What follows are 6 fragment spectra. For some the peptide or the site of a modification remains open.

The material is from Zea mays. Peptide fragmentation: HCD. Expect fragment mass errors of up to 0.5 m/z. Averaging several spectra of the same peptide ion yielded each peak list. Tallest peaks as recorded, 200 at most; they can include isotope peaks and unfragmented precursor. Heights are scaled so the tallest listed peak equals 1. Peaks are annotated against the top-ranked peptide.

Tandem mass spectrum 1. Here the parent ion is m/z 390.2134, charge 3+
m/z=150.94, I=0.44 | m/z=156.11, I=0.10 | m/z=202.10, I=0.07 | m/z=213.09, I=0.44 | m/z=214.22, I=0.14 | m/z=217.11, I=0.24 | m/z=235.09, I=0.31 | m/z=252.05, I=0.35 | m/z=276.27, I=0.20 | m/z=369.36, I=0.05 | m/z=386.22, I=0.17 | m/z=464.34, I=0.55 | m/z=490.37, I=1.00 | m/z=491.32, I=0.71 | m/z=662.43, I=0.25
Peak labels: y3-H2O 386.22, b2-H2O 276.27, b4-H2O 490.37
Ranked matches:
#1 RHITLGSC[Carbamidomethyl]PK (prob. 0.60)

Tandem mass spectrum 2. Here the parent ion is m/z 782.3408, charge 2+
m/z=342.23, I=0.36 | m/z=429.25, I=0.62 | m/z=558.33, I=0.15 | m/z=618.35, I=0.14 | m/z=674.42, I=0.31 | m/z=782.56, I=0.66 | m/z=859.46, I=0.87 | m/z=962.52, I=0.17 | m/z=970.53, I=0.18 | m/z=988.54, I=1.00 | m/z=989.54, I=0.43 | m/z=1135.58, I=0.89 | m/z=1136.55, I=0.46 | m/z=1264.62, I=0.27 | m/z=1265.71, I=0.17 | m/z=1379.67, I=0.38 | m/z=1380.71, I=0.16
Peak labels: y8 859.46, y9 +E 988.54, y10 +F 1135.58, y11 +E 1264.62, y12 +D 1379.67, b4 429.25, y3-NH3 342.23, y9-H2O 970.53, b5-H2O 558.33, y9 isotope 989.54, y10 isotope 1136.55, y11 isotope 1265.71, y12 isotope 1380.71
Ranked matches:
#1 SPDEFEDAGPC[Carbamidomethyl]LAR (prob. 0.90)
Theoretical neutral mass: 1562.6671 Da

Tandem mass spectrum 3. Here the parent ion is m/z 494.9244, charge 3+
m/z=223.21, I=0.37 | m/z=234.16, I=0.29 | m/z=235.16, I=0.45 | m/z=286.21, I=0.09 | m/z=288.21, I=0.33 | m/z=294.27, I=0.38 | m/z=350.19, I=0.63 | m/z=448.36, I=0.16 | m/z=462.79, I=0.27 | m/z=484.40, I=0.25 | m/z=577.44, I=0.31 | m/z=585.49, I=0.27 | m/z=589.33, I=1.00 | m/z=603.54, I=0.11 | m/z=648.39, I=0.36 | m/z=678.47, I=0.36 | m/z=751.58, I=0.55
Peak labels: y7 751.58, y11^2+ 585.49, b12-H2O^2+ 603.54, a3 286.21
Ranked matches:
#1 TDPALHPAYAADLK (prob. 0.60)

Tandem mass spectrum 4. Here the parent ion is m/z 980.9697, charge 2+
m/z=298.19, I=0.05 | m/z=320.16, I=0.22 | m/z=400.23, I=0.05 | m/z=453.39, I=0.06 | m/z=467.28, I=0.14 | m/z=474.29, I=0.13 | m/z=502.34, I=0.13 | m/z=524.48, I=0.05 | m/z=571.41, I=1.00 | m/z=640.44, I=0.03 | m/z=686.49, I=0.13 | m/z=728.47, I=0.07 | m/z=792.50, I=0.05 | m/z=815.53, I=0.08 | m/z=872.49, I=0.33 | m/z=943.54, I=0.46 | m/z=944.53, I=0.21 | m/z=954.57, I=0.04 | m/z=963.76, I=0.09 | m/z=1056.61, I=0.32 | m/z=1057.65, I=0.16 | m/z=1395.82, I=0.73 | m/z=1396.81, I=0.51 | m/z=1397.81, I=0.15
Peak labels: y4 474.29, y5 +P 571.41, y6 +D 686.49, y7 +E 815.53, y8 +G 872.49, y9 +A 943.54, y10 +L 1056.61, y13 +PEL 1395.82, b7 792.50, y9 isotope 944.53, y10 isotope 1057.65, y13 isotope 1396.81
Ranked matches:
#1 VFDGM[Oxidation]PELLAGEDPAEVR (prob. 0.99)
Theoretical neutral mass: 1959.9248 Da

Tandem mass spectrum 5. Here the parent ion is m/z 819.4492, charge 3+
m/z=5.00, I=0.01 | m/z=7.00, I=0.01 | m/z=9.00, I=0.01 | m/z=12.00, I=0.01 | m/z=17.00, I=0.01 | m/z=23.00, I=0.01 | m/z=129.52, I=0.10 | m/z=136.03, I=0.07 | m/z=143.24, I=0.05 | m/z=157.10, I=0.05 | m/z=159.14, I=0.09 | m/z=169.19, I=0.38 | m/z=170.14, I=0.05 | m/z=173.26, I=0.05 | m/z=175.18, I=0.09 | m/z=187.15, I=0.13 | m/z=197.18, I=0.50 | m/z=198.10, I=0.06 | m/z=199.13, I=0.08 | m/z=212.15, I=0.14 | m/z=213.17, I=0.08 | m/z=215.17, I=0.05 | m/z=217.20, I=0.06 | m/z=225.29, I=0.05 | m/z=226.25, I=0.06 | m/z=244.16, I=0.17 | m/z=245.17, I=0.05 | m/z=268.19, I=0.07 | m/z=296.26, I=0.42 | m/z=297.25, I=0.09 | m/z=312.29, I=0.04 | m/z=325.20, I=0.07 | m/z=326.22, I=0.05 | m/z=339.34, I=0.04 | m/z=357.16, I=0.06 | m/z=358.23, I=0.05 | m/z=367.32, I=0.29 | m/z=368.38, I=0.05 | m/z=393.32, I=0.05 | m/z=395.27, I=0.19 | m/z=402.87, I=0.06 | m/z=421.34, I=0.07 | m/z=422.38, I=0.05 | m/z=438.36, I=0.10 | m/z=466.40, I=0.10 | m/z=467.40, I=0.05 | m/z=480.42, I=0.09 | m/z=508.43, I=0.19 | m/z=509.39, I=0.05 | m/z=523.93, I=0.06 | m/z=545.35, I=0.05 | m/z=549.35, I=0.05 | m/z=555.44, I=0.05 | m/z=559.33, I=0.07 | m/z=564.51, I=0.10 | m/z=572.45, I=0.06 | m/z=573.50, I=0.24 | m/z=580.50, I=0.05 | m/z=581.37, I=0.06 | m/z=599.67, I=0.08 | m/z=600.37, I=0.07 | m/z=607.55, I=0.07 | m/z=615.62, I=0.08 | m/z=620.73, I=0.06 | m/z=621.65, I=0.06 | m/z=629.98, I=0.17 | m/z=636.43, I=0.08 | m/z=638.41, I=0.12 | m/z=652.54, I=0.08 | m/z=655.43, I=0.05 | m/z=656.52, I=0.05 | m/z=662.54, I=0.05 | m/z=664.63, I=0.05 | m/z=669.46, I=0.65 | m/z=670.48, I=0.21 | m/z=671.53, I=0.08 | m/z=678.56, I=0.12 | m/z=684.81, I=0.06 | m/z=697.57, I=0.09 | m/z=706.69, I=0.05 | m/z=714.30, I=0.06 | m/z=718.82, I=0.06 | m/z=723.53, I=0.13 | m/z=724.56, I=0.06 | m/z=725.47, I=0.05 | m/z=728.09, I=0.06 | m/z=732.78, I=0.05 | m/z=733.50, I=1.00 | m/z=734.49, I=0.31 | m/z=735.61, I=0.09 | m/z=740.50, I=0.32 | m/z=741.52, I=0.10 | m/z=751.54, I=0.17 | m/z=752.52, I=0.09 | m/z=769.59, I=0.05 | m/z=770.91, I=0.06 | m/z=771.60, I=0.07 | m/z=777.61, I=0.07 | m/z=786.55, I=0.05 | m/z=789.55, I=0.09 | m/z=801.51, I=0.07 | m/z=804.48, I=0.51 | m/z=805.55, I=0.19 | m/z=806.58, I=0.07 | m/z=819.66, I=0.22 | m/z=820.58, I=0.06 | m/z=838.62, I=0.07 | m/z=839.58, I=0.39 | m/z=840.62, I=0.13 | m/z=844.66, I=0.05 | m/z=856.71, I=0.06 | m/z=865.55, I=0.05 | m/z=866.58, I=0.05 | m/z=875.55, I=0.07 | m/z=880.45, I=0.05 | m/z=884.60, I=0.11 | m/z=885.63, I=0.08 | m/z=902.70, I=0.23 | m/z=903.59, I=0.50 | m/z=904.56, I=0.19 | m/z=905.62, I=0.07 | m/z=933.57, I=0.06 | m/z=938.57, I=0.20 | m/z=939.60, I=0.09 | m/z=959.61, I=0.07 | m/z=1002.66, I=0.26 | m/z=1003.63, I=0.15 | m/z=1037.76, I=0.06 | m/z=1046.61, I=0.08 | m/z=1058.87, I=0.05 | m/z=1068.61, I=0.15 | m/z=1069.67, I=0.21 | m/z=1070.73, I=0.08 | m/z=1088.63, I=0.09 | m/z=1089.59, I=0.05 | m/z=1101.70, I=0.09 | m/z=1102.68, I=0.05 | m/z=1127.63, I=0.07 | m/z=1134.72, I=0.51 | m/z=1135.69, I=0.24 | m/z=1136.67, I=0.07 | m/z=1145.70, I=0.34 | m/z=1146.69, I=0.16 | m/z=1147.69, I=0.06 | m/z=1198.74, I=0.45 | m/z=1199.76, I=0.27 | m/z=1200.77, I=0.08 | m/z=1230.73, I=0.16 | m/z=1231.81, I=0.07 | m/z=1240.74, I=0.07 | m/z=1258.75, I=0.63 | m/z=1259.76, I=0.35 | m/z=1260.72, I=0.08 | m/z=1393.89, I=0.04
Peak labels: y1 +R 175.18, y5 549.35, y6 +S 636.43, y7 +P 733.50, y7^2+ 367.32, y8 +A 804.48, y9 +V 903.59, y10 +V 1002.66, y11 +V 1101.70, y12 +P 1198.74, y13^2+ +L 656.52, b4 421.34, b5 +S 508.43, b8 +PPS 789.55, b8^2+ 395.27, b9 +I 902.70, b10 +G 959.61, b11 +E 1088.63, b12 +G 1145.70, b12^2+ 573.50, b13 +L 1258.75, b13^2+ 629.98, b14^2+ +P 678.56, b15^2+ +V 728.09, b16^2+ +V 777.61, y2-NH3 215.17, y15-H2O^2+ 740.50, b9-H2O 884.60, b12-H2O^2+ 564.51, b13-H2O 1240.74, b14-H2O^2+ 669.46, b10^2+ or a5 480.42, b5 isotope 509.39, y7 isotope 734.49, y8 isotope 805.55, y9 isotope 904.56, y10 isotope 1003.63, b11 isotope 1089.59, y11 isotope 1102.68, b12 isotope 1146.69, y12 isotope 1199.76, b13 isotope 1259.76
Ranked matches:
#1 VLAHSPPSIGEGLPVVVAPSGM[Oxidation]LGR (prob. 0.99)
Theoretical neutral mass: 2455.3257 Da

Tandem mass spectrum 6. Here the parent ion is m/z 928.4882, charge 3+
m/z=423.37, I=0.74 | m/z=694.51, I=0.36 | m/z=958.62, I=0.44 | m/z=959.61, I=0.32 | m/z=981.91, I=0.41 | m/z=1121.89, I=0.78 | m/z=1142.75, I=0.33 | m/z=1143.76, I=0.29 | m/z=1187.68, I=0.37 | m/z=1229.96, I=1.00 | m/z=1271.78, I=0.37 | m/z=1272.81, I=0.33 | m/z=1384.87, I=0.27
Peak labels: y3 +YLK 423.37, y6 +SAI 694.51, y8 +TY 958.62, y10 +AL 1142.75, y11 +E 1271.78, y12 +L 1384.87, y19^2+ 1121.89, y21^2+ +SE 1229.96, y8 isotope 959.61, y10 isotope 1143.76, y11 isotope 1272.81
Ranked matches:
#1 VLLSEYVQDQSHLEALTYSAIYLK (prob. 0.90)
Theoretical neutral mass: 2782.4429 Da